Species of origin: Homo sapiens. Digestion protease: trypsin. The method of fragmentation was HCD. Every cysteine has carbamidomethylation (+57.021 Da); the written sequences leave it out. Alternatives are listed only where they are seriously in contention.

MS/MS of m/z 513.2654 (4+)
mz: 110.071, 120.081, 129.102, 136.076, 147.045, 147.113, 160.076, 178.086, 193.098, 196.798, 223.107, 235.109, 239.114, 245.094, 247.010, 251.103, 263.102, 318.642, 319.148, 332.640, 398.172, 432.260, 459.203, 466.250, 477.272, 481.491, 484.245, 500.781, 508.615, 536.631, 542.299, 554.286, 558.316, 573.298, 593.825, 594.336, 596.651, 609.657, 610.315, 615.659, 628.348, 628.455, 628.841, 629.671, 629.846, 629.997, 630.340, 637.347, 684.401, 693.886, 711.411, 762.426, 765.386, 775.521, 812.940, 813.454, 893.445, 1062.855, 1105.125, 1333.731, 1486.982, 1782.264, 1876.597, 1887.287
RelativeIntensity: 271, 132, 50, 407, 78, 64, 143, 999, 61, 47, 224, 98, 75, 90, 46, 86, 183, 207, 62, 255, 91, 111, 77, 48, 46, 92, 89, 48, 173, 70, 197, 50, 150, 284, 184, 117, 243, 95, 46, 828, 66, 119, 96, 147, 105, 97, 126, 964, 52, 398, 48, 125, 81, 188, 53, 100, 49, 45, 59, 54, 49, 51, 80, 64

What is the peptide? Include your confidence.
[Acetyl]-YGYTHLSAGELLRDERK
ID confidence: near certain

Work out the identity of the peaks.
110.071 [imm. H]; 129.102 [y1-H2O]; 136.076 [imm. Y]; 147.113 [y1]; 178.086 [a1]; 235.109 [a2]; 239.114 [internal-TH]; 245.094 [b2-H2O]; 263.102 [b2]; 332.640 [b5^2+]; 398.172 [a3]; 432.260 [y3]; 508.615 [y13^3+]; 542.299 [y14^3+]; 558.316 [y9^2+]; 593.825 [y10^2+]; 596.651 [y15^3+]; 615.659 [y16^3+]; 628.348 [y11-H2O^2+]; 628.841 [y11-NH3^2+]; 637.347 [y11^2+]; 693.886 [y12^2+]; 762.426 [y13^2+]; 812.940 [y14^2+]

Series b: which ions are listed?
b2 and b5.